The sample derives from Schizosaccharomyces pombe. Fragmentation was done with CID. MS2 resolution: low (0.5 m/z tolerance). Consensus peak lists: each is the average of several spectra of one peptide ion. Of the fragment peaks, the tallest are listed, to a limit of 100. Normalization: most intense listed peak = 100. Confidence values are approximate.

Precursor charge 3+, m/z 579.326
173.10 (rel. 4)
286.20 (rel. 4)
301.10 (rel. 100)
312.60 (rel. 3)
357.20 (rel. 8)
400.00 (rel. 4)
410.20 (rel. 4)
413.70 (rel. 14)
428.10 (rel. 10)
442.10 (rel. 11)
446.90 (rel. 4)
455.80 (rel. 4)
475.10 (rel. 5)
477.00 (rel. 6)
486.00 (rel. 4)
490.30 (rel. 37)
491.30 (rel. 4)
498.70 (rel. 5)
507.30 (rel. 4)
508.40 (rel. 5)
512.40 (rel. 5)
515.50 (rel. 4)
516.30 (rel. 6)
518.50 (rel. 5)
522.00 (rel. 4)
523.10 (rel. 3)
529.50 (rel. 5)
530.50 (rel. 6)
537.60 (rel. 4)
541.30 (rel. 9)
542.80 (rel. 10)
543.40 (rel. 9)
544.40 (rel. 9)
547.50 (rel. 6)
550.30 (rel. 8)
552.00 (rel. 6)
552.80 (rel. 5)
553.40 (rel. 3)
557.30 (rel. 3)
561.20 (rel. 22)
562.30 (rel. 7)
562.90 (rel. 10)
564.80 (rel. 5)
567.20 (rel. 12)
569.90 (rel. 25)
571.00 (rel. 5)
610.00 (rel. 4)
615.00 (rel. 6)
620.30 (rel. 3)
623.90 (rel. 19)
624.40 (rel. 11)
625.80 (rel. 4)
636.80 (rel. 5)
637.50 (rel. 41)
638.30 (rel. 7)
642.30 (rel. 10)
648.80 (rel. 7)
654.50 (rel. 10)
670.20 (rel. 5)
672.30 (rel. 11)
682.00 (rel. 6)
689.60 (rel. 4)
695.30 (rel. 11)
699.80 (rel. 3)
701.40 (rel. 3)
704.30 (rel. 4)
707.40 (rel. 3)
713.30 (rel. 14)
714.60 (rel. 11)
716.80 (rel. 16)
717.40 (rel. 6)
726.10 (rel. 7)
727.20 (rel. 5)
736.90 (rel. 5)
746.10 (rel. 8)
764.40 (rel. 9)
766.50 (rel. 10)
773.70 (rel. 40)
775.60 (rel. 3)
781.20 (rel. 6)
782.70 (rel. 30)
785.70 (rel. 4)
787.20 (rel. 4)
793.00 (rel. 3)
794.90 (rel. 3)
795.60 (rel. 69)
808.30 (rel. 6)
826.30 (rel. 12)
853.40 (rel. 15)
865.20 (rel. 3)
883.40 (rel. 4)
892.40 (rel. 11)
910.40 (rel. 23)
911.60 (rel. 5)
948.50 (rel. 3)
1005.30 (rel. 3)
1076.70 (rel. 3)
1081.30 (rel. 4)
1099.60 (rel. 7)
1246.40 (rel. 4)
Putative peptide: TALAATIALGSEFPFVK (confidence 99%)
Mods: none
Theoretical neutral mass: 1734.9556 Da
Intensity explained: 44%
Stretches of unproven order: T1-A2, T6-I7
Assignments: b2 at 173.10 | b3 at 286.20 | b4 or b8^2 at 357.20 | b5-H2O at 410.20 | b9^2 at 413.70 | b5 at 428.10 | b10^2 at 442.10 | y8^2 at 455.80 | y4 at 490.30 | y4 13C at 491.30 | b12-H2O^2 at 541.30 | b13^2 at 623.90 | y5 at 637.50 | b7 at 642.30 | b14^2 at 672.30 | b8-H2O at 695.30 | b8 at 713.30 | y14-H2O^2 at 716.80 | b15^2 at 746.10 | y6 at 766.50 | y15^2 at 782.70 | b16^2 at 795.60 | b9 at 826.30 | y7 at 853.40 | b10 at 883.40 | y8-H2O at 892.40 | y8 at 910.40 | y8 13C at 911.60 | b12 at 1099.60